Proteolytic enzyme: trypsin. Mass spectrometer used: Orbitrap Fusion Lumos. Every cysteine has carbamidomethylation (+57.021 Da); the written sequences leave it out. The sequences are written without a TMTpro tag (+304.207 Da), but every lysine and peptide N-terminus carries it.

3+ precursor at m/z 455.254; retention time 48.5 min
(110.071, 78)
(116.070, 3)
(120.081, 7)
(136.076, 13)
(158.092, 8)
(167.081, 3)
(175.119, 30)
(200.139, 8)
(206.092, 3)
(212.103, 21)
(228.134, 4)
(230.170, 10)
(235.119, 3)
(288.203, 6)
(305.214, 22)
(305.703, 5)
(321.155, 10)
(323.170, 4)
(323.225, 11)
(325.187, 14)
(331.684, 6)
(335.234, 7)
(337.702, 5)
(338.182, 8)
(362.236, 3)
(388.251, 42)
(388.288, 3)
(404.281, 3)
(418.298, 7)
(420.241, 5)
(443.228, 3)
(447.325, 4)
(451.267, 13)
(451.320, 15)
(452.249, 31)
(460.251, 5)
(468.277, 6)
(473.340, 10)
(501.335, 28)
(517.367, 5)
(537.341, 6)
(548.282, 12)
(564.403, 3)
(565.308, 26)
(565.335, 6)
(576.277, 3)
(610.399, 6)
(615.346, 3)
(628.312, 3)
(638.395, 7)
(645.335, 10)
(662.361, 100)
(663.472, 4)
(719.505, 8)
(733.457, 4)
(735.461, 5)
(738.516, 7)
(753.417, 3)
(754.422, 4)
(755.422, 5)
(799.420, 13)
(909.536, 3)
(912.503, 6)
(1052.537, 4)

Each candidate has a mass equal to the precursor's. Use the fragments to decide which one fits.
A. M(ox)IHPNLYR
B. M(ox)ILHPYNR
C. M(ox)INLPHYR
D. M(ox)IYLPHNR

The answer is A, M(ox)IHPNLYR. Count the b and y ions that match: 10 for A, 5 for B, 6 for C and 5 for D.

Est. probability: 0.99
Fragment ions:
| m/z | ion |
|---|---|
| 110.071 | immonium H |
| 136.076 | immonium Y |
| 158.092 | y1-NH3 |
| 175.119 | y1 |
| 200.139 | int NL-CO |
| 212.103 | int PN |
| 228.134 | int NL |
| 235.119 | int HP |
| 305.214 | whole tag |
| 321.155 | y2-NH3 |
| 323.170 | y5-NH3(2+) |
| 325.187 | int PNL |
| 331.684 | y5(2+) |
| 338.182 | y2 |
| 451.267 | y3 |
| 452.249 | b1 |
| 501.335 | b2-CH4SO |
| 537.341 | a2 |
| 548.282 | y4-NH3 |
| 565.308 | y4 |
| 565.335 | b2 |
| 638.395 | b3-CH4SO |
| 645.335 | y5-NH3 |
| 662.361 | y5 |
| 799.420 | y6 |
| 912.503 | y7 |